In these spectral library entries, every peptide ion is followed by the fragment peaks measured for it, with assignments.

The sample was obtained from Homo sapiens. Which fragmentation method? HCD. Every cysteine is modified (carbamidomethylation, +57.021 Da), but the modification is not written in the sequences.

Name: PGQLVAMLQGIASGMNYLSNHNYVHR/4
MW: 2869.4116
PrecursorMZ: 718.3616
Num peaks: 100
143.1185 23 int(VA-CO)
155.0821 3 b2
171.1135 7 int(VA)
175.1198 32 y1
186.0880 10 int(GQ)
201.1243 4 int(LS)
203.0859 11 int(AM)
217.1374 6 int(ML-CO)
242.1507 42 int(QL)
245.1340 6 int(ML)
254.1507 6
255.1492 4 a3
271.1778 8
272.1766 8
282.1466 10
283.1410 69 b3
299.1727 24 int(GQL)
300.1708 13
312.1798 24 y2
316.1709 8 int(AML)
333.1963 3
368.2301 16 a4
370.2121 6 int(QGIA)
373.1932 9 int(MLQ)
379.2009 9 b4-NH3
384.2628 9
395.2304 3
396.2260 52 b4
405.7330 4
411.2481 19 y3
430.2141 12 int(MLQG)
444.2298 16 int(AMLQ)
450.2734 9
467.3012 16 a5
478.2686 22 b5-NH3
495.2945 75 b5
498.2727 25
501.2487 13
513.7481 6 y8^2
515.3062 7
521.3138 4
526.2721 6
538.3362 6 a6
543.3014 6
549.3090 21 b6-NH3
566.3324 90 b6
569.3181 3
570.2963 8 y9^2
574.3081 13 y4
586.3393 12
588.2822 3 y15^3
598.3085 7
600.3279 3
614.3391 3
621.3746 7
651.8227 7 y10^2
652.3325 3
680.3503 17 b7-NH3
688.3592 21 y5
697.3732 100 b7
699.3689 11
708.8429 13 y11^2
774.3646 12 y12^2
775.4044 3
776.4203 7
793.4358 4 b8-NH3
794.3671 4 y13-NH3^2
802.8754 42 y13^2
810.4597 28 b8
825.4153 14 y6
837.8898 13
846.3926 51 y14^2
846.8926 69 y14^2+i
864.8925 3
870.4434 5
872.9056 7 y15-H2O^2
873.4025 24 y15-NH3^2
881.9100 87 y15^2
894.4536 7
922.4680 6
937.4701 3
938.5049 22
938.9550 10
939.4581 18 y7
940.4748 3
958.4608 9
966.9667 40 y17^2
967.4642 56 y17^2+i
977.5252 8 b10-H2O
978.5196 20 b10-NH3
995.5359 64 b10
1009.5026 3
1022.4873 16 y18-NH3^2
1022.9744 15
1026.4877 27 y8
1030.9905 8 y18^2
1036.5183 6
1108.6176 7 b11
1139.5723 17 y9
1302.6364 6 y10
ID confidence: 99%

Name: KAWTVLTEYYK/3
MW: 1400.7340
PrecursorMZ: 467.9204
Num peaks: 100
110.0720 45
129.1028 40 y1-H2O
130.0657 24
130.0867 17 y1-NH3
132.0815 3
136.0762 40 Y immonium
147.1133 30 y1
155.1186 3
159.0923 15 W immonium
167.1183 4
169.1340 4
173.1290 4
183.1135 4 b2-NH3
183.1498 19
185.1291 4
187.0873 4
187.1448 6 int(LT-CO)
197.1289 7 int(LT-H2O)
200.1400 5 b2
203.1035 9 int(TE-CO)
211.1445 3
215.1403 7 int(LT)
231.0981 24 int(TE)
235.0835 18
243.6460 3
248.1608 5
251.1506 5
252.1098 22
258.1246 7 int(AW)
265.1182 4 int(EY-CO)
270.1238 4 int(WT-H2O)
279.6736 4
283.1769 5
288.1348 4 int(WT)
292.1677 6 y2-H2O
293.1134 5 int(EY)
299.1394 12 int(YY-CO)
301.1892 5
310.1771 47 y2
326.1710 7 int(LTE-H2O)
327.1339 5 int(YY)
340.1998 7
341.1609 4 int(AWT-H2O)
344.1824 4 int(LTE)
352.1688 4 y5^2
357.2269 4
359.1717 5 int(AWT)
364.2341 2
364.9414 4
368.2091 4 b3-H2O
369.1934 10 b3-NH3
379.7142 13
382.2458 4
386.2195 14 b3
387.2148 2
394.1629 28 int(TEY)
400.2562 5
439.3225 4
440.2301 5
442.2495 4
448.2417 3
452.2303 4
454.9835 4
456.2409 9
462.2530 4
473.2407 47 y3
479.2519 4
483.2712 4
487.2678 50 b4
507.2484 4 int(LTEY)
512.2269 4
523.0671 4
540.3282 3
542.3109 4
548.2849 21
558.3408 12 a5
568.3262 37 b5-H2O
584.2741 14 y4-H2O
586.3370 78 b5
602.2832 35 y4
651.9244 4
652.3024 2
661.3669 11
665.9229 4
666.4067 8
681.4089 4 b6-H2O
685.3203 5 y5-H2O
693.3605 3
699.4226 11 b6
703.3317 100 y5
713.3125 8
722.9399 5
758.4213 15
798.4041 18 y6-H2O
816.4153 48 y6
897.4759 4 y7-H2O
998.5315 6 y8-H2O
1080.6909 6
1165.7772 3
1193.7866 12
ID confidence: 99%